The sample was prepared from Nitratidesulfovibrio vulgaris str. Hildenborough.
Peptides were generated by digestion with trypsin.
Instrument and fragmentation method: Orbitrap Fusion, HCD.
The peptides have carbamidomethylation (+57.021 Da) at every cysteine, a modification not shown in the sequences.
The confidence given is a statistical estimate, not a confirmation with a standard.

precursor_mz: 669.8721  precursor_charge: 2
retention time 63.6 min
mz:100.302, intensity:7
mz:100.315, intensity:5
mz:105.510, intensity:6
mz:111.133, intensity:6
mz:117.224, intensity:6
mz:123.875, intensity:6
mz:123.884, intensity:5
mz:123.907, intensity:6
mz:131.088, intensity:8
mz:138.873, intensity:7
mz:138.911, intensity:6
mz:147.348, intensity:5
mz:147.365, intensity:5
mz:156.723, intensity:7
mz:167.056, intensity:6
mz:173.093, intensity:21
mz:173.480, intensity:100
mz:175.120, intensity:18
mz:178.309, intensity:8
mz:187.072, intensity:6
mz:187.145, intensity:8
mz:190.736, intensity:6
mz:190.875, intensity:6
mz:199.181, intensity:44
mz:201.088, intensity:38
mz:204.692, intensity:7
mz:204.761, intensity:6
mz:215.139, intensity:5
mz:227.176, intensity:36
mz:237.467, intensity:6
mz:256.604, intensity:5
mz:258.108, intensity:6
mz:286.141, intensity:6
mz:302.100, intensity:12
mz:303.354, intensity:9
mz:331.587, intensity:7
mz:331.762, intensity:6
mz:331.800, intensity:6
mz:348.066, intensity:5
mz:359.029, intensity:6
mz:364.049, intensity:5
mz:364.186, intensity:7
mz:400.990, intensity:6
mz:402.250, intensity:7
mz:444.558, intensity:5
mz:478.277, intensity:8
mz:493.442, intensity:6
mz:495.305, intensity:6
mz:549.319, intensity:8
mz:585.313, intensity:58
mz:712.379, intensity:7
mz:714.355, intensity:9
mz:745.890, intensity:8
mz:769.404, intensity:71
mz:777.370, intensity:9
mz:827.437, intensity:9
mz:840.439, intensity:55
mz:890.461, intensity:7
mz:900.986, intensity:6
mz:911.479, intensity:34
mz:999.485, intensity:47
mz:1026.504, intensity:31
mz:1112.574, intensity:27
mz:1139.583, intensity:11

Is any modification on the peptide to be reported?
Nope.

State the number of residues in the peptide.
12 residues in total.

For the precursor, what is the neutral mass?
The m/z less the proton mass (1.00728), all multiplied by 2, is 1337.730 Da.

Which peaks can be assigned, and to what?
* 175.120 = y1+
* 199.181 = a2+
* 227.176 = b2+
* 286.141 = LGD internal
* 585.313 = y5+
* 714.355 = y6+
* 827.437 = y7+
* 999.485 = y9+
* 1112.574 = y10+

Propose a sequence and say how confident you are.
ILLGDLEPQQGR
ID confidence: secure, 99%
Another precursor seems to contribute: AELDAAGYAFGVR [z=2] - b2+ 201.088, y4+ 478.277, y5+ 549.319, y6+ 712.379, y7+ 769.404, y8+ 840.439, y9+ 911.479, y10+ 1026.504, y11+ 1139.583